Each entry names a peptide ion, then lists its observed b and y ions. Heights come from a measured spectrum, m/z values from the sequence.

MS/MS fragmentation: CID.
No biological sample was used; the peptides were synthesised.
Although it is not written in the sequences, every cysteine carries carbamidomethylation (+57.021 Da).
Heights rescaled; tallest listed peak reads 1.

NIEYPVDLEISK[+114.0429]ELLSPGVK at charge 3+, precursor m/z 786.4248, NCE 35
228.134	0.100 = b2
357.177	0.260 = b3
400.255	0.110 = y4
487.287	0.210 = y5
520.240	0.140 = b4
542.822	0.020 = y9^2
586.338	0.030 = y10^2
600.372	0.060 = y6
642.880	0.030 = y11^2
707.401	0.020 = y12^2
713.456	0.030 = y7
716.361	0.030 = b6
758.388	0.100 = b12^2
763.943	0.050 = y13^2
821.457	0.040 = y14^2
822.909	0.020 = b13^2
831.388	0.010 = b7
842.498	0.030 = y8
870.991	0.030 = y15^2
879.451	0.020 = b14^2
919.517	1.000 = y16^2
944.472	0.020 = b8
979.509	0.020 = b16^2
1001.049	0.920 = y17^2
1028.036	0.020 = b17^2
1056.547	0.190 = b18^2
1065.570	0.020 = y18^2
1073.515	0.010 = b9
1084.636	0.020 = y9
1106.081	0.020 = b19^2
1122.112	0.040 = y19^2
1171.668	0.020 = y10
1284.752	0.010 = y11
1515.769	0.010 = b12
1644.812	0.030 = b13

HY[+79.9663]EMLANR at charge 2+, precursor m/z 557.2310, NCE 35
175.119	0.060 = y1
289.162	0.070 = y2
360.199	0.280 = y3
381.096	0.450 = b2
470.175	0.010 = b7^2
473.283	0.170 = y4
510.138	0.080 = b3
604.324	0.250 = y5
641.179	0.130 = b4
733.366	0.750 = y6
754.263	0.290 = b5
825.300	0.130 = b6
939.343	0.110 = b7
976.396	1.000 = y7

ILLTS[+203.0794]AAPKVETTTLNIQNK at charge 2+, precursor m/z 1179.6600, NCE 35
389.214	0.040 = y3
502.298	0.060 = y4
581.309	0.030 = y10^2
599.358	0.100 = b10^2
616.341	0.140 = y5
729.425	0.030 = y6
731.419	0.010 = b5
743.417	0.020 = y13^2
778.936	0.010 = y14^2
830.473	0.080 = y7
873.493	0.020 = b7
931.521	0.030 = y8
959.510	0.040 = y16^2
985.556	0.010 = b17^2
1010.034	0.070 = y17^2
1032.568	0.140 = y9
1049.586	0.020 = b18^2
1066.576	0.080 = y18^2
1098.641	0.040 = b9
1106.607	0.030 = b19^2
1161.611	0.340 = y10
1197.709	0.030 = b10
1260.679	0.080 = y11
1326.751	0.050 = b11
1388.774	0.040 = y12
1427.799	0.030 = b12
1485.827	1.000 = y13
1556.864	0.220 = y14
1627.901	0.110 = y15
1629.895	0.020 = b14
1742.979	0.030 = b15
1918.013	0.010 = y16
1970.106	0.040 = b17

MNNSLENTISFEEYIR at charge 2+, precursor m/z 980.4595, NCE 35
360.134	0.010 = b3
447.166	0.030 = b4
451.266	0.100 = y3
560.250	0.030 = b5
580.309	0.130 = y4
636.317	0.030 = y10^2
689.292	0.250 = b6
700.838	0.060 = y11^2
709.352	0.330 = y5
800.896	0.020 = y13^2
803.335	0.040 = b7
856.420	0.370 = y6
857.918	0.050 = y14^2
904.383	0.070 = b8
914.939	0.030 = y15^2
943.452	0.770 = y7
1017.467	0.100 = b9
1056.536	0.280 = y8
1104.499	0.060 = b10
1157.584	0.220 = y9
1251.567	0.040 = b11
1271.627	1.000 = y10
1380.610	0.040 = b12
1400.669	0.290 = y11
1509.653	0.040 = b13
1513.753	0.110 = y12
1600.785	0.040 = y13
1672.716	0.030 = b14
1785.800	0.100 = b15

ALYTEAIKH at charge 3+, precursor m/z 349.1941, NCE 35
156.077	0.010 = y1
185.128	0.100 = b2
431.227	1.000 = y7^2
487.769	0.050 = y8^2

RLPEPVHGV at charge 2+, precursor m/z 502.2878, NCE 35
175.108	0.020 = y2
270.192	0.020 = b2
312.167	0.440 = y3
367.245	0.010 = b3
415.238	1.000 = b7^2
443.748	0.640 = b8^2
496.288	0.160 = b4
508.288	0.040 = y5
593.341	0.010 = b5
692.409	0.630 = b6
734.383	0.030 = y7
829.468	0.030 = b7

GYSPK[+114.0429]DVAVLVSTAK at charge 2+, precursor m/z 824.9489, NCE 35
406.230	0.030 = y4
505.298	0.020 = y5
572.803	0.010 = b10^2
618.382	0.050 = y6
622.864	0.030 = y11^2
647.315	0.010 = b5
671.390	1.000 = y12^2
714.906	0.490 = y13^2
717.451	0.030 = y7
762.342	0.010 = b6
788.488	0.070 = y8
796.438	0.120 = y14^2
861.410	0.030 = b7
887.556	0.030 = y9
932.447	0.020 = b8
1002.583	0.040 = y10
1031.516	0.030 = b9
1144.600	0.020 = b10
1243.668	0.030 = b11
1244.721	0.020 = y11
1341.774	0.030 = y12